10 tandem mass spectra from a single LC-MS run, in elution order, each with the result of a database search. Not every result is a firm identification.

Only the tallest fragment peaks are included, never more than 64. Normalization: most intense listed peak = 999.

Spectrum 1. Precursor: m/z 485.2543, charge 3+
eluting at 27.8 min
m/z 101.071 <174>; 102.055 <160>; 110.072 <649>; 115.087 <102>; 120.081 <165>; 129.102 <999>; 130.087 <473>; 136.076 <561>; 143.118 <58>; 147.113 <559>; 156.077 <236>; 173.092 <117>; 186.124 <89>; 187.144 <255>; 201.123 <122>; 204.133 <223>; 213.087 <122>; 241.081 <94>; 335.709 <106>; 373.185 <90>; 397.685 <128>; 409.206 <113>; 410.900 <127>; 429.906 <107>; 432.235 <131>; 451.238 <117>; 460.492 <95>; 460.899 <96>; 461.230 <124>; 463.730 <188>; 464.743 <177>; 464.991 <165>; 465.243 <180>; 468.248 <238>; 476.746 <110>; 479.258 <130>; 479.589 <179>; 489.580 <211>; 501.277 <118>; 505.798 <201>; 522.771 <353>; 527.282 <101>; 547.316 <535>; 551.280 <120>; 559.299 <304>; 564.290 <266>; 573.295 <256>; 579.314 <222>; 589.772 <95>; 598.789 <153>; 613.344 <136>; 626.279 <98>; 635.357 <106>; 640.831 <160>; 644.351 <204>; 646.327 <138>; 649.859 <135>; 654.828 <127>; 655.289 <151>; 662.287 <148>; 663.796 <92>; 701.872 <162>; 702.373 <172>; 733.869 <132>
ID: none found

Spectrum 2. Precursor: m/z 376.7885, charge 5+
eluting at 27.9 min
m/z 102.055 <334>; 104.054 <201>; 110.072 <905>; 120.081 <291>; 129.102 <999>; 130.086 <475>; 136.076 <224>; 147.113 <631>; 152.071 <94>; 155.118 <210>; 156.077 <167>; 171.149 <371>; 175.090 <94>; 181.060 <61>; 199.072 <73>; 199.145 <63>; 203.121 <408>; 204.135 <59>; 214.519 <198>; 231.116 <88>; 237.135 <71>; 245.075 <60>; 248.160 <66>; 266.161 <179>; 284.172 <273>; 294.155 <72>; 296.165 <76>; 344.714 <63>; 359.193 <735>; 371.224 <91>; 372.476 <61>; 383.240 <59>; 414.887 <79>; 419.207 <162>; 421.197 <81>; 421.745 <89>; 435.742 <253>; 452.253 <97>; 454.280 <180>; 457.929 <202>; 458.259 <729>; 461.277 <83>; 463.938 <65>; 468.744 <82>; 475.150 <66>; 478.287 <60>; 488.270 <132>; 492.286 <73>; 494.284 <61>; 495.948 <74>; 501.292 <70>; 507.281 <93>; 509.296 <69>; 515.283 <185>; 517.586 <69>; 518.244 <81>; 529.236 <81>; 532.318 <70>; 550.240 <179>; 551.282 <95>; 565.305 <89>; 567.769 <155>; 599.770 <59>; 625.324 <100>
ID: unidentified

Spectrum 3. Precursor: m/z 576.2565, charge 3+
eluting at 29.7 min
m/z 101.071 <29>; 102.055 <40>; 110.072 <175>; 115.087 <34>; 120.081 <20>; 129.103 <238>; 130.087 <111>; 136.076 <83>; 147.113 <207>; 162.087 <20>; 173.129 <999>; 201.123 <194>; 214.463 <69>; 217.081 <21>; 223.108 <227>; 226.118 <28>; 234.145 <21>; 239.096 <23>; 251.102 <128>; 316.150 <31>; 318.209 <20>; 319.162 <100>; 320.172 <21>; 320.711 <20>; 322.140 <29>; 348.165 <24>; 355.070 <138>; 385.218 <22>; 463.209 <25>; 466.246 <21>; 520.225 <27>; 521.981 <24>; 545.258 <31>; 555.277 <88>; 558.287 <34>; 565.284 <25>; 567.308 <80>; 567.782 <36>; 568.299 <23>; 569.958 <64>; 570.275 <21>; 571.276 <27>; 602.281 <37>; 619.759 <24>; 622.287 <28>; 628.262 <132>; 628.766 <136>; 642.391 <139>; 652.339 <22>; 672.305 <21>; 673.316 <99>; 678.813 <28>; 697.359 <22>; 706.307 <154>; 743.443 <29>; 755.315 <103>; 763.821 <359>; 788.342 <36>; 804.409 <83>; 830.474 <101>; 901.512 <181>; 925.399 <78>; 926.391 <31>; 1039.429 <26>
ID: none found

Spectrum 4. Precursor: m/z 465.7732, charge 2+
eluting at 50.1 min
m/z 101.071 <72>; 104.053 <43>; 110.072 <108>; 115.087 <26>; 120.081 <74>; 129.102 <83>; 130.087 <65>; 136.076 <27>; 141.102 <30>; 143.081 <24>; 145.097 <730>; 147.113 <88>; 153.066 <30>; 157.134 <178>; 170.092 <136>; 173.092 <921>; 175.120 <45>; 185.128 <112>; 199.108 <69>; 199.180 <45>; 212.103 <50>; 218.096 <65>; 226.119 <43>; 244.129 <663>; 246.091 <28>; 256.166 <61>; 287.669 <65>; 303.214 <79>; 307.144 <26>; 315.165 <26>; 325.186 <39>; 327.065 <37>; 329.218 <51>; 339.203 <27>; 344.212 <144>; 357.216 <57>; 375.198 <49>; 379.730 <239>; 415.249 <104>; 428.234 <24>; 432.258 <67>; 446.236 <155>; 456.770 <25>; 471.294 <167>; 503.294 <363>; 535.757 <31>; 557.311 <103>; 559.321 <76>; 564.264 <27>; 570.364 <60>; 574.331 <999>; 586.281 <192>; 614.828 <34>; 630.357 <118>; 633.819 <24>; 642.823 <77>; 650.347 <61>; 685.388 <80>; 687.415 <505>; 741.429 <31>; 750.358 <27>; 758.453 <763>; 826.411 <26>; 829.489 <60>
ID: unassigned

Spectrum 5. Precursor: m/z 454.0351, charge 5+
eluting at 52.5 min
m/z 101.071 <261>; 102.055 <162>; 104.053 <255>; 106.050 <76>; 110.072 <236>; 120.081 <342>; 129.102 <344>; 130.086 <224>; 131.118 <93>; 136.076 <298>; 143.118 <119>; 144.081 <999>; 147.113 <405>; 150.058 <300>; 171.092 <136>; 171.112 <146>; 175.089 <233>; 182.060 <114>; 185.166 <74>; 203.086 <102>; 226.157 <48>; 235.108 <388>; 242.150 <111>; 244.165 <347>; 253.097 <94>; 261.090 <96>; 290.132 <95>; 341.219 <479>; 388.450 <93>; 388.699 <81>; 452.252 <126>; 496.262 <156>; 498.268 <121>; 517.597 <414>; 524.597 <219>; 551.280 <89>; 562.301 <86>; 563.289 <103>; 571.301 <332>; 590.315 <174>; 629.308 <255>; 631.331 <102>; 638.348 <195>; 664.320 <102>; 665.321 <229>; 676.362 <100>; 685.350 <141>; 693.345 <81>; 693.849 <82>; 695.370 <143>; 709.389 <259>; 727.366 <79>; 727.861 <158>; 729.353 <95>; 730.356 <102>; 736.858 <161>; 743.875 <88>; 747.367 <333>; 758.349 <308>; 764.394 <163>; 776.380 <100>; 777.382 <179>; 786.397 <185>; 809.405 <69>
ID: VCVEHHTFYRLVSPEQPPK
Confidence in the match: highly likely, 90%
Fragment annotation: 101.071 [imm Q] | 102.055 [imm E] | 110.072 [imm H] | 120.081 [imm F] | 129.102 [y1-H2O+] | 130.086 [y1-NH3+] | 136.076 [imm Y] | 147.113 [y1+] | 171.112 [y3++] | 175.089 [a2+] | 203.086 [b2+] | 226.157 [y2-H2O+] | 244.165 [y2+] | 341.219 [y3+] | 452.252 [y4-NH3+] | 524.597 [b13+++] | 693.345 [b11++] | 693.849 [b11++ 13C] | 695.370 [y6+] | 764.394 [y7-H2O+] | 777.382 [b13-H2O++] | 786.397 [b13++]

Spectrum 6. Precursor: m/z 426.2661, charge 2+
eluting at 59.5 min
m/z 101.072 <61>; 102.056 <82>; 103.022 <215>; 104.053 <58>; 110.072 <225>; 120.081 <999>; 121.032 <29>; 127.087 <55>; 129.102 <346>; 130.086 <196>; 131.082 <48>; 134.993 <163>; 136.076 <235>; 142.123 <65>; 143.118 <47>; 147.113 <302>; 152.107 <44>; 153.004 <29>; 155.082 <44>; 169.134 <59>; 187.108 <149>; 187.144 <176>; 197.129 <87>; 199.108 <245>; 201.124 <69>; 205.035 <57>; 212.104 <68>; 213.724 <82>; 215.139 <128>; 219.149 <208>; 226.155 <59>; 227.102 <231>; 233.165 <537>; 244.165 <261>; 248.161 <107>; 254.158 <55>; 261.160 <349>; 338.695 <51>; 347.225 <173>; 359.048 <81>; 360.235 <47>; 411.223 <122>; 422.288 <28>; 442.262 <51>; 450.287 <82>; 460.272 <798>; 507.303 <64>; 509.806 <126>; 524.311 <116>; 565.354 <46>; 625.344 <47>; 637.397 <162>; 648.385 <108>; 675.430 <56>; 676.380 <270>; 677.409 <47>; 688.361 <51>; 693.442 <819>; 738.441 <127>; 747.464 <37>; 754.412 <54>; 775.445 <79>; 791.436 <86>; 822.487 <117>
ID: LTILYTK
Confidence in the match: highly likely, 95%
Fragment annotation: 129.102 [y1-H2O+] | 130.086 [y1-NH3+] | 136.076 [imm Y] | 147.113 [y1+] | 187.144 [a2+] | 197.129 [b2-H2O+] | 215.139 [b2+] | 248.161 [y2+] | 411.223 [y3+] | 524.311 [y4+] | 637.397 [y5+] | 738.441 [y6+]

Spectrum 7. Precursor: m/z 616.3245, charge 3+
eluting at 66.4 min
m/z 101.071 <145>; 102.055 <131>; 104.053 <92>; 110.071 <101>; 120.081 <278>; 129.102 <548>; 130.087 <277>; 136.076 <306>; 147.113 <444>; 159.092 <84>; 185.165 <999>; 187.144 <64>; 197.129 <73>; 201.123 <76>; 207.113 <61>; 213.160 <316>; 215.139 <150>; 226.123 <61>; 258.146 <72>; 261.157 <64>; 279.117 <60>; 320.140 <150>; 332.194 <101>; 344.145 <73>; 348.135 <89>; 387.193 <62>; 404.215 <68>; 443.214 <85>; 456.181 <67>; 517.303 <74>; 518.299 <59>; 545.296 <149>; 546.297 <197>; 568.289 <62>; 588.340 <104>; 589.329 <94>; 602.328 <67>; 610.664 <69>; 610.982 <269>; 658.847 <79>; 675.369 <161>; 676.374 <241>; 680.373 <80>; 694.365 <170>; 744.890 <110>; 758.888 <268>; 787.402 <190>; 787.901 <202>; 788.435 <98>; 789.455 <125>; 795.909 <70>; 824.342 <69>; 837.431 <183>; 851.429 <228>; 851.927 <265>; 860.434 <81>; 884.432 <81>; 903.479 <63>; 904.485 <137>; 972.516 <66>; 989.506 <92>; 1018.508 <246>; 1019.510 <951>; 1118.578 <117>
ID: unassigned
A peptide near this m/z would explain some peaks: LVDDLSALQEK, charge 2, m/z 615.83; its peaks: 147.113 [y1+] | 213.160 [b2+] | 404.215 [y3+] | 443.214 [b4+] | 675.369 [y6+] | 903.479 [y8+] | 1018.508 [y9+]

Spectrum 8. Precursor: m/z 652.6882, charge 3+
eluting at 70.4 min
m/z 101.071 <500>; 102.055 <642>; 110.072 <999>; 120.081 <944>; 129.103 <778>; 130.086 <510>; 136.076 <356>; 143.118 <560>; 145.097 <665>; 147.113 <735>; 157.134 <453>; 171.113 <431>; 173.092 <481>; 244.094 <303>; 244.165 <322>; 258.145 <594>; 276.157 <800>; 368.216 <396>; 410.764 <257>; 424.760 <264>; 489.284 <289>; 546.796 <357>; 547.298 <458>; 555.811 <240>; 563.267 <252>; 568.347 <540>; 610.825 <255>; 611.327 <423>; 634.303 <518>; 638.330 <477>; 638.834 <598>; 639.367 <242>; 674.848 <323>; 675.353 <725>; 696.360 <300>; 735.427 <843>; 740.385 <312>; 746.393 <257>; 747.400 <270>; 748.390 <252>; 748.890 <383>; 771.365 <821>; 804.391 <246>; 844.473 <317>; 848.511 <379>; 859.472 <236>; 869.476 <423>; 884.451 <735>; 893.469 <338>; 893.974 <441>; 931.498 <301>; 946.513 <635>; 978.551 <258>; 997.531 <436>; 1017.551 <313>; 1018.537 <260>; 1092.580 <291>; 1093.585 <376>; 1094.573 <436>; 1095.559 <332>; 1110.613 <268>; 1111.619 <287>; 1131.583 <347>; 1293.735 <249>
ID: VAPEEHPTLLTEAPLNPK
Confidence in the match: more likely than not, 80%
Fragment annotation: 102.055 [imm E] | 110.072 [imm H] | 129.103 [y1-H2O+] | 130.086 [y1-NH3+] | 143.118 [a2+] | 147.113 [y1+] | 171.113 [b2+] | 244.165 [y2+] | 568.347 [y5+] | 869.476 [y8+] | 884.451 [y16-H2O++] | 893.469 [y16++] | 893.974 [y16++ 13C] | 1293.735 [y12+]
Another precursor seems to contribute: LAHRVSALEDQQFLIIHATADEK, charge 4, m/z 652.10; its peaks: 276.157 [y2+] | 563.267 [y5+] | 634.303 [y6+] | 735.427 [b7+] | 771.365 [y7+] | 848.511 [b8+] | 997.531 [y9+] | 1092.580 [b10+] | 1110.613 [y10+]

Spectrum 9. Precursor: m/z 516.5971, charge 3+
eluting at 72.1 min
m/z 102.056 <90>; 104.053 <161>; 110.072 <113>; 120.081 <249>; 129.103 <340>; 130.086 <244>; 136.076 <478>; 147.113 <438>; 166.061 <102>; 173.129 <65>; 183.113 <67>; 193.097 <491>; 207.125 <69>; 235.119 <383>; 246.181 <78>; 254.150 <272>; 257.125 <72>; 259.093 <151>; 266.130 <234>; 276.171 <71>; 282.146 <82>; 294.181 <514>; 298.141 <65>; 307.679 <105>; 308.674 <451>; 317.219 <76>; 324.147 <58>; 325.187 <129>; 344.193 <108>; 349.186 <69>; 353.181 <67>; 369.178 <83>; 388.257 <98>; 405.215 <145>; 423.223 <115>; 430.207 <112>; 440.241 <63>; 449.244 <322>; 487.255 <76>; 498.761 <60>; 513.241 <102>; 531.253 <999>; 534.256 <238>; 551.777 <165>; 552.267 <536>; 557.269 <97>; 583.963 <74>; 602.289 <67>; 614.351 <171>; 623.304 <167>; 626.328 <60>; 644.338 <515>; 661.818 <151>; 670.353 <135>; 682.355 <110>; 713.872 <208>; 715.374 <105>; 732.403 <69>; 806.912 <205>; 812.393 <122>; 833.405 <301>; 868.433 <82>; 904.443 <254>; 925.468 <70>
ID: none found

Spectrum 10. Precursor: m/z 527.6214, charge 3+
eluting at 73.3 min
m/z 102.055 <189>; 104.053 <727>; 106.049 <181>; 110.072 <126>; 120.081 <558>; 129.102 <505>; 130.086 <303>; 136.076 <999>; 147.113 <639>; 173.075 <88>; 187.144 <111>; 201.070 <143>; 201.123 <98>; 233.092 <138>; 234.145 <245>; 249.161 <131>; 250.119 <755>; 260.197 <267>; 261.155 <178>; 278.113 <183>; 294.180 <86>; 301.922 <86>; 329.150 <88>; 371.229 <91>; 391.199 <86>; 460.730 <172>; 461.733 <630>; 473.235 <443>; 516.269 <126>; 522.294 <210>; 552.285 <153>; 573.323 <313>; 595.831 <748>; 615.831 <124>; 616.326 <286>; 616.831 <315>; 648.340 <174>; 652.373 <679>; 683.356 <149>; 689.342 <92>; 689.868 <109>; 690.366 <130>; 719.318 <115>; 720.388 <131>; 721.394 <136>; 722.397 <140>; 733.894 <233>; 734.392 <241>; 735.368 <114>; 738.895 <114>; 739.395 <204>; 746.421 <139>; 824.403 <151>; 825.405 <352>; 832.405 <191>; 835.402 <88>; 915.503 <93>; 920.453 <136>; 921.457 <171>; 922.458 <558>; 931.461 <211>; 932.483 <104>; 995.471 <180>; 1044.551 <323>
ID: unidentified

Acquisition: Taxon: Mus musculus. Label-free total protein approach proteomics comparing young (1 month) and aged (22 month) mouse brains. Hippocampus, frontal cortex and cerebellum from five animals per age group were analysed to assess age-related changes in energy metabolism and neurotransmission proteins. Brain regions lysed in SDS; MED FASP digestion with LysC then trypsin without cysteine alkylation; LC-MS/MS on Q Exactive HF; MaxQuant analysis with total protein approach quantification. Conditions of this sample: strain: C57BL/10J; extract: SDS lysate, MED FASP LysC and trypsin digest. The digestion used trypsin. Measured on Q Exactive HF (HCD).